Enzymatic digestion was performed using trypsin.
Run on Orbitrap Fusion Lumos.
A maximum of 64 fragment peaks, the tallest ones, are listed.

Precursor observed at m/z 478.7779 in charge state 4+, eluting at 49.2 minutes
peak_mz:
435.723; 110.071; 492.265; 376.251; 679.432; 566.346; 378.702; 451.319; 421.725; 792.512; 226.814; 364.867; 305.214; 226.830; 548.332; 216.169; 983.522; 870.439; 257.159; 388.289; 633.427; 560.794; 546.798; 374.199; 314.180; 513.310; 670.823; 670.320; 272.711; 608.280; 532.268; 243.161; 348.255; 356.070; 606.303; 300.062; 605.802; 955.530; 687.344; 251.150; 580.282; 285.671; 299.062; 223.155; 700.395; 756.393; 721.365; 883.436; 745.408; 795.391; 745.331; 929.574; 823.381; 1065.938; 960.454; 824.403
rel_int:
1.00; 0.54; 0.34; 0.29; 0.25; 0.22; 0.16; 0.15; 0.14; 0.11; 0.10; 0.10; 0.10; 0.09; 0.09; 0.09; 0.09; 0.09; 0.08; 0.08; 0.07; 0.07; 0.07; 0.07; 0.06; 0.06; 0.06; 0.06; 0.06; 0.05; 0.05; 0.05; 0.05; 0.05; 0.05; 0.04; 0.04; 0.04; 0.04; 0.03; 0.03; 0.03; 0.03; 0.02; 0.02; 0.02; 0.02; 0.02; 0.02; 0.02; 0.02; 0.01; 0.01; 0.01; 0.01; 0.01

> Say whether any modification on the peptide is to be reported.
Yes, the peptide is modified: a TMTpro tag on the N-terminus, formylation on S11 and a TMTpro tag on K12.

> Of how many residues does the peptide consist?
The peptide has 12 residues.

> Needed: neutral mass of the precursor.
Mass (neutral) 1911.082 Da, computed as (m/z − 1.00728) × 4.

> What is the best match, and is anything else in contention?
[TMTpro]-AHGGENIHIIS[Formyl]K[TMTpro] - 90%

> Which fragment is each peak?
b6(2+)	435.723
immonium H	110.071
b7(2+)	492.265
b1	376.251
y3	679.432
y2	566.346
b5(2+)	378.702
y1	451.319
y4	792.512
intact tag	305.214
y2-H2O	548.332
b7	983.522
b6	870.439
b2(2+)	257.159
b8(2+)	560.794
b8(3+)	374.199
b4(2+)	314.180
b2	513.310
a1	348.255
a7	955.530
int. IH	251.150
b3(2+)	285.671
int. IH-CO	223.155
y10(2+)	700.395
b5	756.393
y5	929.574

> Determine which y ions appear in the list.
y1, y2, y3, y4, y5 and y10.

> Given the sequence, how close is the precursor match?
From the calculated m/z, 478.7779, an error of +0.1 ppm follows.

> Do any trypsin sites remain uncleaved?
Count: 0.

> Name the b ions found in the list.
b1, b2, b3, b4, b5, b6, b7 and b8.